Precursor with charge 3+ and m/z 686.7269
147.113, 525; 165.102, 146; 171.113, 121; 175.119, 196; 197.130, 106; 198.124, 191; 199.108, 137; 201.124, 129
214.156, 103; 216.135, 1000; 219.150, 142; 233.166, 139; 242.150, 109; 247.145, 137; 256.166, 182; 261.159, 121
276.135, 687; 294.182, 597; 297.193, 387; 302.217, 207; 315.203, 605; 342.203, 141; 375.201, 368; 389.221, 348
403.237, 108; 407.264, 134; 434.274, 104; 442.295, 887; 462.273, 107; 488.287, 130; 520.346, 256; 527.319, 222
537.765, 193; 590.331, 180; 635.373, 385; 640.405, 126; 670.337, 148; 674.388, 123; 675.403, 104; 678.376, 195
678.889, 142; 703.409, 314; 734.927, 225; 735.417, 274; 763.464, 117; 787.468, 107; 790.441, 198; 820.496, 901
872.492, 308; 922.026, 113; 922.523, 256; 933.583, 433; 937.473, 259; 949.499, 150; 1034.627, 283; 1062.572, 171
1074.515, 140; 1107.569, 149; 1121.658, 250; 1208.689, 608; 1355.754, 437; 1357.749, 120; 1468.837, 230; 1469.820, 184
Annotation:
- 147.113: y1
- 294.182: y2
- 407.264: y3
- 520.346: y4
- 635.373: y5
- 763.464: y6
- 820.496: y7
- 933.583: y8
- 1034.627: y9
- 1121.658: y10
- 1208.689: y11
- 1355.754: y12
- 678.376: y12^2
- 1468.837: y13
- 734.927: y13^2
- 872.492: y15^2
- 922.026: y16^2
- 216.135: b2
- 315.203: b3
- 462.273: b4
- 590.331: b5
- 703.409: b6
- 790.441: y14-NH3^2
- 198.124: b2-H2O
- 199.108: b2-NH3
- 297.193: b3-H2O
- 1107.569: b10-H2O
- 434.274: a4
- 171.113: internal-LG
- 214.156: internal-QL-CO
- 219.150: internal-VF-CO
- 233.166: internal-LF-CO
- 242.150: internal-QL
- 247.145: internal-VF
- 261.159: internal-LF
- 276.135: internal-FQ
- 342.203: internal-DLL
- 375.201: internal-VFQ
- 389.221: internal-FQL
- 488.287: internal-VFQL
Ranked matches:
1. SKVFQLFSSTLGKDLLFK: 99%
Precursor mass error: +1.3 ppm | Explained intensity: 72% | Precursor neutral mass: 2057.159 Da

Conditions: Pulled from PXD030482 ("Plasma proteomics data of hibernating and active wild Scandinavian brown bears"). Taxon: Ursus arctos arctos. Sample details: material: blood plasma (EDTA); extract: 50K MWCO filter permeate. The peptides come from proteins digested with trypsin. Instrument = Q Exactive HF; fragmentation = HCD.